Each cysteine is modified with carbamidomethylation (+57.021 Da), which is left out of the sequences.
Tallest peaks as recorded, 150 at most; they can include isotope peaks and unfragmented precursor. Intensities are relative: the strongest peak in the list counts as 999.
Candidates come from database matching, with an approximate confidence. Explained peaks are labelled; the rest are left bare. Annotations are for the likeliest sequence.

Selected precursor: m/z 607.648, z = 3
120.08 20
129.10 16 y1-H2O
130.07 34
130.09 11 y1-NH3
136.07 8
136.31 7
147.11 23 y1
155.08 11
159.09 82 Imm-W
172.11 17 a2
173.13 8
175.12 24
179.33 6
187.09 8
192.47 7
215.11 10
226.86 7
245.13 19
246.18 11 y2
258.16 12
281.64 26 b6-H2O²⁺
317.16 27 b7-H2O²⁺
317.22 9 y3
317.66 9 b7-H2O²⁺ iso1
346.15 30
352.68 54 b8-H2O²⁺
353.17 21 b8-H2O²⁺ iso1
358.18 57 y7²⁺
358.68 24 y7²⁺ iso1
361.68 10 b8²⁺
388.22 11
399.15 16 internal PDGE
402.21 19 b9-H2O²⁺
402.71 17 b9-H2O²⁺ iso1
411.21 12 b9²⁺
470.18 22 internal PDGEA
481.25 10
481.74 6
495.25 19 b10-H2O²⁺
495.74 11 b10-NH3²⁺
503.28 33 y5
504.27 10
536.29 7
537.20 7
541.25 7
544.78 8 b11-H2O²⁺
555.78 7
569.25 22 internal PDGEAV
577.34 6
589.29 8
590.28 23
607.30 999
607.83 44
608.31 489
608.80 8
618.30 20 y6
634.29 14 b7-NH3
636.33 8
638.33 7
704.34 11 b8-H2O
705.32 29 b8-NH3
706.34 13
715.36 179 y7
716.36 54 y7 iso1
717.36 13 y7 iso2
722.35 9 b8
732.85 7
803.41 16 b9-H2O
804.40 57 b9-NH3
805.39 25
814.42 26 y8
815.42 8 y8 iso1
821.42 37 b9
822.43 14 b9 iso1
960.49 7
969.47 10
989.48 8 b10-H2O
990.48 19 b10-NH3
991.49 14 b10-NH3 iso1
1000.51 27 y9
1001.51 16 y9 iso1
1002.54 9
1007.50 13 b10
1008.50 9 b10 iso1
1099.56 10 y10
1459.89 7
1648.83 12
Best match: QAATAHAAVWVPDGEAVK - high, 99%
Mods: none | Molecular formula: C81H125N23O25 | Monoisotopic mass: 1819.9217 Da | Bonds covered: 9 of 17 | Organism: Caenorhabditis elegans | Observed mass: 1819.922 Da | Order not fixed by the main ion series: Q1-A8, G14-E15

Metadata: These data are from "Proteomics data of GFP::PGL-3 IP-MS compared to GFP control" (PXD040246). Source organism: Caenorhabditis elegans. Conditions of this sample: material: embryos; treatment: heat stress (26 °C); extract: GFP-Trap immunoprecipitation. Enzyme used for proteolysis: trypsin. Measured on Orbitrap Exploris 480 (HCD).